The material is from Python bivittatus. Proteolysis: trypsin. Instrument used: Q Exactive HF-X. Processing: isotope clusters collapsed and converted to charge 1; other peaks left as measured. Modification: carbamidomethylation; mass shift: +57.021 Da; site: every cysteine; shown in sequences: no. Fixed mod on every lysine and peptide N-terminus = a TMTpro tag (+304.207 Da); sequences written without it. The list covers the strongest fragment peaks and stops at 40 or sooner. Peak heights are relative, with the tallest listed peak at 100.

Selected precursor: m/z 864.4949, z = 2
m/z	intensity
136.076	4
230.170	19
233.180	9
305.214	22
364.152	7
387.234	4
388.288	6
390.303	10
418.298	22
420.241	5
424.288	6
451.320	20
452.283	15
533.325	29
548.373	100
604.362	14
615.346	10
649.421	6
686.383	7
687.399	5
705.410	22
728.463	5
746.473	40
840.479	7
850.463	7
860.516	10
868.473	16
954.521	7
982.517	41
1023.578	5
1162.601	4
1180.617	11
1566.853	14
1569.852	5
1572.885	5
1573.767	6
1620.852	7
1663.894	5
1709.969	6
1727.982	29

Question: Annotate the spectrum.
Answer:
- 451.320: y1
- 548.373: y2
- 649.421: y3
- 746.473: y4
- 860.516: y5
- 1023.578: y6
- 418.298: b1
- 533.325: b2
- 604.362: b3
- 705.410: b4
- 868.473: b5
- 982.517: b6
- 1180.617: b8
- 728.463: y4-H2O
- 687.399: b4-H2O
- 850.463: b5-H2O
- 1162.601: b8-H2O
- 390.303: a1
- 840.479: a5
- 954.521: a6
- 1727.982: p
- 136.076: immonium Y
- 305.214: intact tag

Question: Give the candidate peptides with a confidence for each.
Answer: IDATYNPTPK
Conf.: 0.99

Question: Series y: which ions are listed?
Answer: y1, y2, y3, y4, y5 and y6.

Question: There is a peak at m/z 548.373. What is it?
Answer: The signal at m/z 548.373 corresponds to y2, namely the last 2 residues (PK), charge 1+.

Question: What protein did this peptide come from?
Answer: Mast cell protease 1A-like (LOC103067502, A0A9F2RBG3), residues 156 to 165.

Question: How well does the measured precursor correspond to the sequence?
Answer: Computed m/z 864.4948, giving +0.1 ppm error.